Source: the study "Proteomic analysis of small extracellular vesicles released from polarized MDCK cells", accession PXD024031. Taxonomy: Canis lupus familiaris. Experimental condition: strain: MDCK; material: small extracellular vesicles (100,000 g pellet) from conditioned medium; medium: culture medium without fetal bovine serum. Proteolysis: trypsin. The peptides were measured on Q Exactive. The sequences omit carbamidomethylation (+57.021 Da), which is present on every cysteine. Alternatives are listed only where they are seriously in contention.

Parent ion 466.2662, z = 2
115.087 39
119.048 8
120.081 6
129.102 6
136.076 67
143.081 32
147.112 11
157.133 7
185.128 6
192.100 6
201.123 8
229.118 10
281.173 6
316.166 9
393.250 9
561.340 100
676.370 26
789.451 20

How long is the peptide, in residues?
9 residues long.

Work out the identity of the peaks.
a2 (115.087) | imm(F) (120.081) | y1-H2O (129.102) | b2 (143.081) | y1 (147.112) | int AL-CO (157.133) | int AL (185.128) | int LD-CO (201.123) | int LD (229.118) | y5(2+) (281.173) | int PAF (316.166) | y3 (393.250) | y5 (561.340) | y6 (676.370) | y7 (789.451)

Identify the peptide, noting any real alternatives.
{"AALDPAFVK": "99%"}

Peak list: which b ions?
b2.

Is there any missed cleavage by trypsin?
No missed cleavages.